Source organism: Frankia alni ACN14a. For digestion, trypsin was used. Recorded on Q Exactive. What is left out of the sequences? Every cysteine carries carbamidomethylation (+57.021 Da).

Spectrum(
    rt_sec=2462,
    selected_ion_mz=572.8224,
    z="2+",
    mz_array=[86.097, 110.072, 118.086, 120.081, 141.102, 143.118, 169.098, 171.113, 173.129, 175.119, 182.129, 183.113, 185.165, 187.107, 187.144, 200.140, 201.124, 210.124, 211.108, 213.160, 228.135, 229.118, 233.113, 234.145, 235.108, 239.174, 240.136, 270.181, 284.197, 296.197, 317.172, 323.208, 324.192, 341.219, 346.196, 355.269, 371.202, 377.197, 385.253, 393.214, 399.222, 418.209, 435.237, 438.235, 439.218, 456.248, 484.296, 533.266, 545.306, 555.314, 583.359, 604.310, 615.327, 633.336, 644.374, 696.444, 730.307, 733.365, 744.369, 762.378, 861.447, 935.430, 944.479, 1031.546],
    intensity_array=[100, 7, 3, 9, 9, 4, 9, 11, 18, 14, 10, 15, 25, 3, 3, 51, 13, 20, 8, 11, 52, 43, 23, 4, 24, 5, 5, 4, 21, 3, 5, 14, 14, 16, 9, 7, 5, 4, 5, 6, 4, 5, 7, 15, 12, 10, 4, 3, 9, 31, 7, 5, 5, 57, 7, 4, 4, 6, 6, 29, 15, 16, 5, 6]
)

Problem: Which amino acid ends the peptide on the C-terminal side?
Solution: Residue: arginine (R).

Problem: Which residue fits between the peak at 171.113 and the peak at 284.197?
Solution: A difference of 113.084 is observed; it matches leucine or isoleucine (L/I), residue mass 113.084.

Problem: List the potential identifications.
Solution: LGLVEPTPYR, probability 0.99

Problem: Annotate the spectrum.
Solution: 86.097 -> Imm-L/I | 143.118 -> a2 | 171.113 -> b2 | 175.119 -> y1 | 270.181 -> int. GLV | 284.197 -> b3 | 317.172 -> y5^2+ | 399.222 -> int. GLVE | 418.209 -> y3-17 | 435.237 -> y3 | 615.327 -> y5-18 | 633.336 -> y5 | 744.369 -> y6-18 | 762.378 -> y6 | 861.447 -> y7 | 1031.546 -> y9

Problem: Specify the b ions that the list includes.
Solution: b2 and b3.